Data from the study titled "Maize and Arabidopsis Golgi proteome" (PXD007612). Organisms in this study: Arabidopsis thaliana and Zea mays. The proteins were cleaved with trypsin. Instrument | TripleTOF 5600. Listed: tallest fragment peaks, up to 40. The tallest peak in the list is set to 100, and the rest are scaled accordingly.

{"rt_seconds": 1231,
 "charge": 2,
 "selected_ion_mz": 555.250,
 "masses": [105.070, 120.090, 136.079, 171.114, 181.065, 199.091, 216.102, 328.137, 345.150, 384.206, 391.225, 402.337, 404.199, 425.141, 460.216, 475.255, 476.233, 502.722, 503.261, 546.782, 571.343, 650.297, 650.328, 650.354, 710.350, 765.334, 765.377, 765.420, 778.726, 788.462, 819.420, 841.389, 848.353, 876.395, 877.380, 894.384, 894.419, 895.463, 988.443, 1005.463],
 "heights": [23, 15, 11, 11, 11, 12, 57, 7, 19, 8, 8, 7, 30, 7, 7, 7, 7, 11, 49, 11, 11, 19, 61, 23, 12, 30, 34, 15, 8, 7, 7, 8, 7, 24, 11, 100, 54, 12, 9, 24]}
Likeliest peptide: SQEDFVNDR
Match probability: 0.99
Not ruled out: none in contention
Theoretical neutral mass: 1108.4785 Da; Bond coverage: 5 of 8; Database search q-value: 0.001; Neutral mass: 1108.485 Da
Marked peaks:
b_2	216.102
b_3	345.150
y_3	404.199
y_8-H2O²⁺	502.722
y_4	503.261
y_5	650.328
y_6	765.334
y_7-H2O	876.395
y_7-NH3	877.380
y_7	894.384
y_8-NH3	1005.463